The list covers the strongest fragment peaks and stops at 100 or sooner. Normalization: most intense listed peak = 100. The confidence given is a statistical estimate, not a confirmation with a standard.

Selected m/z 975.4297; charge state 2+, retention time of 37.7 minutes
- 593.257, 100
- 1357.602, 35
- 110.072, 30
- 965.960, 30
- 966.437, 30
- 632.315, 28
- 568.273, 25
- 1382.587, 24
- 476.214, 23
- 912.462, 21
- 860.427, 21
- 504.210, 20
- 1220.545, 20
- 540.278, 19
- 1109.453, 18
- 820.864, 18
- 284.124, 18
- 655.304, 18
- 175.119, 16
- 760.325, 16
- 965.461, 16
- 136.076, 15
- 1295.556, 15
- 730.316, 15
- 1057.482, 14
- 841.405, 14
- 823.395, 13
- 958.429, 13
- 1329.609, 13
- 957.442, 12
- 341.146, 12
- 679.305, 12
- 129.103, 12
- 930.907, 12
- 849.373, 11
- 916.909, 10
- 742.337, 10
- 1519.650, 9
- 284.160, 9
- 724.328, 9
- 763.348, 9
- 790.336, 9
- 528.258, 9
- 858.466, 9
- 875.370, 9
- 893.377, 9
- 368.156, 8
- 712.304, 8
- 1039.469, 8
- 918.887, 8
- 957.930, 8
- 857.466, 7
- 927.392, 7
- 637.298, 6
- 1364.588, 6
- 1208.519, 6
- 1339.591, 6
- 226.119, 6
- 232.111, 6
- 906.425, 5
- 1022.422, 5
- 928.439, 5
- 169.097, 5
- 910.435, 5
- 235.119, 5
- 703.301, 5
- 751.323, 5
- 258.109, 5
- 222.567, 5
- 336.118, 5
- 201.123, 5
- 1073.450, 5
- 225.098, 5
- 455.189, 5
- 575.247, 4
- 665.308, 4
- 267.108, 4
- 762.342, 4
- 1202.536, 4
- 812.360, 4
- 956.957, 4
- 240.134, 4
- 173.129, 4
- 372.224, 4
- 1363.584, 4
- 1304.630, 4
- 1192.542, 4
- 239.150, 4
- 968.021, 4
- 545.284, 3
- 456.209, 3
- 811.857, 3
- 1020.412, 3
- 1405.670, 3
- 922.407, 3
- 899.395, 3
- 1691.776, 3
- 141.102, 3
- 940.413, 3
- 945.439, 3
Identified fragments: 593.257: y6, 730.316: y7, 893.377: y8, 1022.422: y9, 1109.453: y10, 1208.519: y11, 1295.556: y12, 1382.587: y13, 1519.650: y14, 760.325: y14^2+, 875.370: y16^2+, 918.887: y17^2+, 201.123: b2, 568.273: b5, 655.304: b6, 742.337: b7, 841.405: b8, 928.439: b9, 1057.482: b10, 1220.545: b11, 1357.602: b12, 679.305: b12^2+, 763.348: b14^2+, 820.864: b15^2+, 849.373: b16^2+, 930.907: b17^2+, 575.247: y6-H2O, 712.304: y7-H2O, 1364.588: y13-H2O, 751.323: y14-H2O^2+, 284.160: b3-H2O, 637.298: b6-H2O, 724.328: b7-H2O, 823.395: b8-H2O, 910.435: b9-H2O, 1039.469: b10-H2O, 1202.536: b11-H2O, 1339.591: b12-H2O, 811.857: b15-H2O^2+, 173.129: a2, 540.278: a5, 1192.542: a11, 1329.609: a12, 141.102: int(PA-CO), 169.097: int(PA), 225.098: int(HS), 235.119: int(HP), 267.108: int(EH), 284.124: int(PAD), 336.118: int(DGY), 341.146: int(PADG), 368.156: int(TEH), 455.189: int(STEH), 504.210: int(PADGY), 110.072: imm H, 136.076: imm Y, 812.360: b15-H2O^2+ isotope
Interpretation: LSTEHSSVSEYHPADGYA (almost certain)
Elemental formula: C84H120N22O32 | Calculated monoisotopic mass: 1948.8439 Da | Share of listed intensity explained: 65% | Bond coverage: 15 of 17 | Source protein: Epidermal growth factor receptor kinase substrate 8 (EPS8, Q12929) | Order not shown by the fragments: T3-E4, P13-A14

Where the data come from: organism=Homo sapiens. Recorded for this sample: material: bladder tissue; method: LC-MS/MS, Q Exactive HF. Fragmentation by HCD.